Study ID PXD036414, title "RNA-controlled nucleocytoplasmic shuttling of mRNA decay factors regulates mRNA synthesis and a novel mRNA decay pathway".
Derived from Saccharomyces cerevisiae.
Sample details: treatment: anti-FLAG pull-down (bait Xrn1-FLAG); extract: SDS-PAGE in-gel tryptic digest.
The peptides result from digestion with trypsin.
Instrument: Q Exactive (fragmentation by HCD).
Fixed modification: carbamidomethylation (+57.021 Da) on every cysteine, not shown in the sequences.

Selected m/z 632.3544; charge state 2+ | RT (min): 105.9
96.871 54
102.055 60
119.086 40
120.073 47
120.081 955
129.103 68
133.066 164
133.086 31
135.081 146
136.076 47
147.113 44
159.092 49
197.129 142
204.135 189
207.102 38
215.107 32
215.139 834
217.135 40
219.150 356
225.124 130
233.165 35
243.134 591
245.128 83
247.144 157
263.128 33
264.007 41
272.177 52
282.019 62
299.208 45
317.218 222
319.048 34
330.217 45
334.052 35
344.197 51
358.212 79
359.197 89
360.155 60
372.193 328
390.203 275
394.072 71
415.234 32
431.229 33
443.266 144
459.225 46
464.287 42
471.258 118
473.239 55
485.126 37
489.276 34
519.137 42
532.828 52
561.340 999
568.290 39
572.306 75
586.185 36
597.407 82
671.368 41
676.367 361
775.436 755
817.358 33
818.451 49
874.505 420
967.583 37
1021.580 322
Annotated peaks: 102.055 -> a1; 120.081 -> immonium F; 129.103 -> y1-H2O; 147.113 -> y1; 204.135 -> y2; 215.139 -> a2; 217.135 -> int PF-CO; 219.150 -> int FV-CO; 225.124 -> b2-H2O; 243.134 -> b2; 245.128 -> int PF; 247.144 -> int FV; 299.208 -> y3-H2O; 317.218 -> y3; 358.212 -> int PFI; 360.155 -> int DPF; 372.193 -> b3-H2O; 390.203 -> b3; 415.234 -> int PFIG; 459.225 -> int VDPF; 464.287 -> y4; 471.258 -> b4-H2O; 473.239 -> int DPFI; 489.276 -> b4; 561.340 -> y5; 676.367 -> y6; 775.436 -> y7; 874.505 -> y8; 1021.580 -> y9
Leading candidate: ELFVVDPFIGK
Match probability: 0.99
Chemical formula: C62H94N12O16; Monoisotopic mass: 1262.6911 Da; Precursor error: +2.5 ppm; Intensity explained: 79%; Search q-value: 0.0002; Neutral mass: 1262.694 Da; Residues the ladder does not order: E1-L2